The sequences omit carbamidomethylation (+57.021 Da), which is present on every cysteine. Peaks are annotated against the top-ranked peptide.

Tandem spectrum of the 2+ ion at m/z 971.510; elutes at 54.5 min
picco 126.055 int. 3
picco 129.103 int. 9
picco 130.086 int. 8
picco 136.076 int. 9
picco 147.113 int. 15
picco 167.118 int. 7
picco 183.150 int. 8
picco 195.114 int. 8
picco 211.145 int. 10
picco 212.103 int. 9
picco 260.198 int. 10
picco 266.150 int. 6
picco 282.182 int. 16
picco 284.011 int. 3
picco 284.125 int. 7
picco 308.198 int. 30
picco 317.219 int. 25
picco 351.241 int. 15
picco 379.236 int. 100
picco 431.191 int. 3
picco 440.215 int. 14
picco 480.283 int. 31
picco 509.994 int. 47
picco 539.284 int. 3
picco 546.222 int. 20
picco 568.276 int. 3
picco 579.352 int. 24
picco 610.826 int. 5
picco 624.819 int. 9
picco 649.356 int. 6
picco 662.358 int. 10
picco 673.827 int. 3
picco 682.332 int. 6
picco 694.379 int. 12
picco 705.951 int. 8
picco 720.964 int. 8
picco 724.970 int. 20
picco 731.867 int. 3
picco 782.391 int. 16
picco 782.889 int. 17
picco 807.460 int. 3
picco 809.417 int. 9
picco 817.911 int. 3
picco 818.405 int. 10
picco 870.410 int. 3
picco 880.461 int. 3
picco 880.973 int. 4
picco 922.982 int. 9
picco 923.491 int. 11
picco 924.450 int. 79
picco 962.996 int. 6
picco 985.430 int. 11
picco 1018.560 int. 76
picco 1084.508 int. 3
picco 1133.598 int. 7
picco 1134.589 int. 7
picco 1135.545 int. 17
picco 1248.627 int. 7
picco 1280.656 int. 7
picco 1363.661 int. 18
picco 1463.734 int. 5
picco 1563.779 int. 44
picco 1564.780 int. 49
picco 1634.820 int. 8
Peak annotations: 147.113 y1 +K | 260.198 y2 +I | 317.219 y3 +G | 480.283 y4 +Y | 579.352 y5 +V | 694.379 y6 +D | 807.460 y7 +I | 1018.560 y9 +PN | 1133.598 y10 +D | 1280.656 y11 +F | 1563.779 y14 +PGE | 782.391 y14^2 | 1634.820 y15 +A | 817.911 y15^2 | 922.982 y17^2 +PL | 195.114 b2 +PP | 308.198 b3 +L | 379.236 b4 +A | 662.358 b7 +PGE | 809.417 b8 +F | 924.450 b9 +D | 1135.545 b11 +PN | 1248.627 b12 +I | 1363.661 b13 +D | 129.103 y1-18 | 130.086 y1-17 | 167.118 a2 | 351.241 a4 | 962.996 precursor-17^2 | 183.150 int(PL-28) | 211.145 int(PL) | 212.103 int(PN) | 282.182 int(PLA) | 284.125 int(PGE) | 431.191 int(PGEF) | 440.215 int(DPNI) | 539.284 int(PNIDV) | 546.222 int(PGEFD) | 136.076 imm(Y) | 782.889 y14^2 M+1 | 923.491 y17^2 M+1 | 1564.780 y14 M+1
Interpretation: PPLAPGEFDPNIDVYGIK
ID confidence: near certain, 99%
PTMs: none
Elemental formula: C91H136N20O27
Theoretical neutral mass: 1940.9884 Da
Bonds covered: 14 of 17
Organism: Homo sapiens
Residues the ladder does not order: P5-E7, P10-N11

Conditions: Species: Homo sapiens. Acquired with HCD fragmentation.